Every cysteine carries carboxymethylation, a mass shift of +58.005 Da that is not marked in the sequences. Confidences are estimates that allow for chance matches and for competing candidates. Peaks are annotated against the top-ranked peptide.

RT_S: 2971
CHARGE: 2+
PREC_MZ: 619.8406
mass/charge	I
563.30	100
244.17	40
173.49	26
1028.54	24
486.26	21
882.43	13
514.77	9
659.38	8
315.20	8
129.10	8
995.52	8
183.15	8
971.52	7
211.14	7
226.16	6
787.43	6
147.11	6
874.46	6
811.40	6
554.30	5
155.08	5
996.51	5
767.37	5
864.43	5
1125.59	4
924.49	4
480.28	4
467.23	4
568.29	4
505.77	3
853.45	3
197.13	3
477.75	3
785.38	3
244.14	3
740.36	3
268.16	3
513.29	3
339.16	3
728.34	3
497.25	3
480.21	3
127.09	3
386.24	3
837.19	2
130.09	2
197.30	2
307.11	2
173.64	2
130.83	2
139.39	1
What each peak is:
  147.11 y1 +K
  244.17 y2 +P
  315.20 y3 +A
  386.24 y4 +A
  659.38 y7 +TTA
  787.43 y8 +Q
  874.46 y9 +S
  971.52 y10 +P
  486.26 y10^2+
  1028.54 y11 +G
  514.77 y11^2+
  1125.59 y12 +P
  563.30 y12^2+
  211.14 b2 +IP
  268.16 b3 +G
  853.45 b9
  924.49 b10 +A
  995.52 b11 +A
  129.10 y1-H2O
  130.09 y1-NH3
  226.16 y2-H2O
  477.75 y10-NH3^2+
  505.77 y11-H2O^2+
  554.30 y12-H2O^2+
  183.15 a2
  127.09 internal PG-CO
  155.08 internal PG
  339.16 internal PGPS
  467.23 internal PGPSQ
Peptide call: IPGPSQTTAAAPK
Reliability: firm
Chemical formula: C54H91N15O18 | Mass error: -0.0 ppm | Bonds covered: 10 of 12 | Protein: Disco-interacting protein 2 homolog A (DIP2A, Q14689) | Position in protein: 66-78 | Stretches of unproven order: T7-A9

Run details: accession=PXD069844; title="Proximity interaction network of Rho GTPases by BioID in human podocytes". Organism: Homo sapiens. The sample: material: immortalized podocytes, streptavidin pulldown; treatment: BioID bait Rac1; genotype: nucleotide-free mutant. Digestion enzyme: trypsin. The experiment used Orbitrap Fusion as its mass spectrometer.